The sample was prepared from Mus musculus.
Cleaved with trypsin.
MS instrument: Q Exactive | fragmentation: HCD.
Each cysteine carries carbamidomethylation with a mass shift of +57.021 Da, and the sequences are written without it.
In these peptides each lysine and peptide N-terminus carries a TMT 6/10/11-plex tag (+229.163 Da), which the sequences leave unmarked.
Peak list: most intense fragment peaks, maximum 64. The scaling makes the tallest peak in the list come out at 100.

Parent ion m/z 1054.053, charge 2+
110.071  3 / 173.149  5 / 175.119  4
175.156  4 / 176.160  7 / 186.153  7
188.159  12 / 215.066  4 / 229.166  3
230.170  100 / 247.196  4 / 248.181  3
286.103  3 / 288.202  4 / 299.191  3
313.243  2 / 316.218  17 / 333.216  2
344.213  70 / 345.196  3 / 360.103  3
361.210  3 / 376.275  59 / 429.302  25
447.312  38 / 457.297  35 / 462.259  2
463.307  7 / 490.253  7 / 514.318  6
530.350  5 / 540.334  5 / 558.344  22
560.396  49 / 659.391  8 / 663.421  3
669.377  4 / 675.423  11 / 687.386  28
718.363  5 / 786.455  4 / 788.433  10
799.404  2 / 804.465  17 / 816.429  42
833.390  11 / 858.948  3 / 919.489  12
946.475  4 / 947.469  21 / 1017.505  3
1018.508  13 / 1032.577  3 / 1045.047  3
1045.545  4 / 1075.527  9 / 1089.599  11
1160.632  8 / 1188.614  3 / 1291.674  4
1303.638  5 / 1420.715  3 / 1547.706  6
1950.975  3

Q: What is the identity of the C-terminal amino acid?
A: Lysine (K).

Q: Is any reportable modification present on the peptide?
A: Yes, specifically deamidation on N12.

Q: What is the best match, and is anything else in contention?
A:
* NLTEEMAGLDEN(+0.98)IAK, high, 99%

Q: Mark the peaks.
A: 230.170 [cleaved tag]; 316.218 [a1]; 344.213 [b1]; 360.103 [DEN(+0.98) internal]; 376.275 [y1]; 429.302 [a2]; 447.312 [y2]; 457.297 [b2]; 530.350 [a3]; 540.334 [b3-H2O]; 558.344 [b3]; 560.396 [y3]; 659.391 [a4]; 669.377 [b4-H2O]; 675.423 [y4]; 687.386 [b4]; 786.455 [y5-H2O]; 788.433 [a5]; 799.404 [b5-NH3]; 804.465 [y5]; 816.429 [b5]; 919.489 [y6]; 947.469 [b6]; 1018.508 [b7]; 1032.577 [y7]; 1045.047 [parent-H2O 2+]; 1045.545 [parent-NH3 2+]; 1075.527 [b8]; 1089.599 [y8]; 1160.632 [y9]; 1188.614 [b9]; 1291.674 [y10]; 1303.638 [b10]; 1420.715 [y11]; 1547.706 [b12]